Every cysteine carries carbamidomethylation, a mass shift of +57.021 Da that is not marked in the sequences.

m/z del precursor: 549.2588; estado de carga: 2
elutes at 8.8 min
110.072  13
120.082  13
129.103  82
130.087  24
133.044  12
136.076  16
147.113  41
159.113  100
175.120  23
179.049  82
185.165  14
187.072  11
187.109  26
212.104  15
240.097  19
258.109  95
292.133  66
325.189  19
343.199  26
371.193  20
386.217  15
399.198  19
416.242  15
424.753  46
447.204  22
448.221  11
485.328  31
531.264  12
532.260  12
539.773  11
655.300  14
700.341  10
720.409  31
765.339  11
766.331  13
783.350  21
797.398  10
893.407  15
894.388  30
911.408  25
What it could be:
  SVQQEDYTK, secure, 99%
Chemical formula: C46H72N12O19
Precursor error: -0.6 ppm
Matched intensity: 40%
Bonds covered: 4 of 8
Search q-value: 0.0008
Species: Danio rerio
Stretches of unproven order: S1-V2, E5-T8
What each peak is: y1-H2O (129.10), y1-NH3 (130.09), immonium Y (136.08), y1 (147.11), a2 (159.11), b2 (187.11), y7-H2O++ (447.20), y5 (655.30), y6-H2O (765.34), y6-NH3 (766.33), y6 (783.35), y7-H2O (893.41), y7-NH3 (894.39), y7 (911.41)

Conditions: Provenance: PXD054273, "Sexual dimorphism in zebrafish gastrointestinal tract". Source organism: Danio rerio. Recorded for this sample: material: gastrointestinal tract. Protein cleavage by trypsin. The instrument in this experiment was Q Exactive HF; ions were fragmented by HCD.